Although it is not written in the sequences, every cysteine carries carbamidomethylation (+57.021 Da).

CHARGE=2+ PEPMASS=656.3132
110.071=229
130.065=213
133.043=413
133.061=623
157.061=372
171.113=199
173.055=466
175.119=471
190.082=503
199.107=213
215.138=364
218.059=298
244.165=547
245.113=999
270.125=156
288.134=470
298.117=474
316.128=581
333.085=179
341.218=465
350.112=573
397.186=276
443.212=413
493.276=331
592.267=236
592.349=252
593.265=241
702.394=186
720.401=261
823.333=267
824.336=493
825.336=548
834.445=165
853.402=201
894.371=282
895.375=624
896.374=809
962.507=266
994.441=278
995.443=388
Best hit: EILHVQGGQCGN (confidence 90%)
Modified residues: only the fixed ones
Elemental formula: C53H86N18O19S
Precursor mass error: +6.2 ppm
Matched intensity: 31%
Bonds covered: 7 of 11
Protein match: Tubulin beta-1 chain (TUBB1, P12411)
Position in protein: 3-14
Specificity: one end was not made by the enzyme
Assigned peaks: 110.07 is H immonium; 133.04 is C(cam) immonium; 133.06 is y1; 173.06 is y2-NH3; 190.08 is y2; 215.14 is a2; 333.09 is y3-NH3; 350.11 is y3; 493.28 is b4; 592.35 is b5; 702.39 is b6-H2O; 720.40 is b6; 834.45 is b8; 962.51 is b9

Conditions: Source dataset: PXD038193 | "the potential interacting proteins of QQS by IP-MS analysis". Origin (species): Arabidopsis thaliana. The sample: material: anthers; time: flower stage 12-15; genotype: QQS overexpression (35S:QQS-GFP); extract: anti-GFP immunoprecipitation. Protease: trypsin. Instrument used: LTQ. Fragmentation used: HCD.